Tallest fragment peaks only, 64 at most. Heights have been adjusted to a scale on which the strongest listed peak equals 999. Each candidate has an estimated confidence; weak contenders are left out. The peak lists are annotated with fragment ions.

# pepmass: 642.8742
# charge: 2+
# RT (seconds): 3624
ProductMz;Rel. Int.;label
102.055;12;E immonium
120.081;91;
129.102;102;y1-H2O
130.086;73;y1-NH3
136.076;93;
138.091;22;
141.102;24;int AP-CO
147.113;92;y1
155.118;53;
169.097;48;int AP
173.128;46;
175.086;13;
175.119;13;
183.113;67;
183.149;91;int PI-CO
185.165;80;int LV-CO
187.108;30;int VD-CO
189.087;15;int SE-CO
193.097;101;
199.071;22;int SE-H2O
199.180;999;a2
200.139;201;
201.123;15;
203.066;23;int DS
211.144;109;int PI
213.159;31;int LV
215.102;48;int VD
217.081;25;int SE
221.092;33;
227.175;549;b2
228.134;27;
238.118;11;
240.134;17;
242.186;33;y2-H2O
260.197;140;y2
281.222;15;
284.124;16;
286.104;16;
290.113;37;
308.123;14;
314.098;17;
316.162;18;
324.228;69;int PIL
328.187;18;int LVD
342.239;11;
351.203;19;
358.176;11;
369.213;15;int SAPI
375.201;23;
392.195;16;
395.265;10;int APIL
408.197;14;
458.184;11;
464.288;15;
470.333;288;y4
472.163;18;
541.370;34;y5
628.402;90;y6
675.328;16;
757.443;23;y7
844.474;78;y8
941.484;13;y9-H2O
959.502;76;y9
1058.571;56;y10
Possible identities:
* ILVDSESAPILK (prob. 99%)
Mods: none | Calculated monoisotopic mass: 1283.7337 Da | Matched intensity: 75% | Bonds covered: 9 of 11 | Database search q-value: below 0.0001 | Order not shown by the fragments: P9-I10

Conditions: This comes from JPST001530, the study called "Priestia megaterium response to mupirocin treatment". Source organism: Priestia megaterium NBRC 15308 = ATCC 14581. Proteins were proteolysed with trypsin. Spectra from Q Exactive.